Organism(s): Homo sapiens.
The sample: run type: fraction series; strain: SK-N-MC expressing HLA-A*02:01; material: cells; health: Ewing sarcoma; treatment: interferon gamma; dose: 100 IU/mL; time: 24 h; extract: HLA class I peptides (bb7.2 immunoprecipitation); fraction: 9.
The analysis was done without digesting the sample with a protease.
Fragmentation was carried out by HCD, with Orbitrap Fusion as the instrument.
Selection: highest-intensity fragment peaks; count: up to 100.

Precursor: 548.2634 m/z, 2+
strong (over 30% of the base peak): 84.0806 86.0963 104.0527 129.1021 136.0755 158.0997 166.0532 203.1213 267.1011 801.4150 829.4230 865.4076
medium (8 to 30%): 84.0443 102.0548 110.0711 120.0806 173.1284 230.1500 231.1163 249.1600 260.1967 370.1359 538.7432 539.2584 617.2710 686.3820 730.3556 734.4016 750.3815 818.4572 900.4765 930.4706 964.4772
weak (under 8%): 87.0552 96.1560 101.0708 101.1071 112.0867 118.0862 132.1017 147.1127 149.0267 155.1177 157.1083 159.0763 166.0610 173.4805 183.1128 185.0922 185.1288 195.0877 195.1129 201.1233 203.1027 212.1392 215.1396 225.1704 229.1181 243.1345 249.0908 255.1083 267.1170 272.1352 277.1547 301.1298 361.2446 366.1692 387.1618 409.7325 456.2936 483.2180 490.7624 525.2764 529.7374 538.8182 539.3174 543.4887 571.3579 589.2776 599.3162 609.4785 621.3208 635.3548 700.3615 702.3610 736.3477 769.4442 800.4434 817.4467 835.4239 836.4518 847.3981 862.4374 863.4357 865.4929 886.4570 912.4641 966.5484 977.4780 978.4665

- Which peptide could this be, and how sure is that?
  MVDDRLVTM[Oxidation] 99%

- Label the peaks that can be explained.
  86.10 = Imm-L/I | 102.05 = y1-CH4SO | 104.05 = Imm-M | 112.09 = Imm-R-NH3 | 166.05 = y1 | 173.13 = internal-VT-CO | 183.11 = internal-VT-H2O | 201.12 = internal-VT | 203.10 = y2-CH4SO | 203.12 = a2 | 231.12 = b2 | 249.09 = y2-H2O | 267.10 = y2 | 272.14 = internal-DR | 366.17 = y3 | 387.16 = internal-DDR | 539.26 = precursor-H2O^2+ | 571.36 = y5-CH4SO | 589.28 = a5 | 617.27 = b5 | 635.35 = y5 | 686.38 = y6-CH4SO | 702.36 = a6 | 730.36 = b6 | 750.38 = y6 | 801.42 = y7-CH4SO | 829.42 = b7 | 847.40 = y7-H2O | 865.41 = y7 | 900.48 = y8-CH4SO | 912.46 = b8-H2O | 930.47 = b8 | 964.48 = y8

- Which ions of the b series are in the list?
  b2, b5, b6, b7 and b8.

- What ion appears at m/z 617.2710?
  The peak at m/z 617.2710 belongs to b5, i.e. the first 5 residues (MVDDR), charge 1+.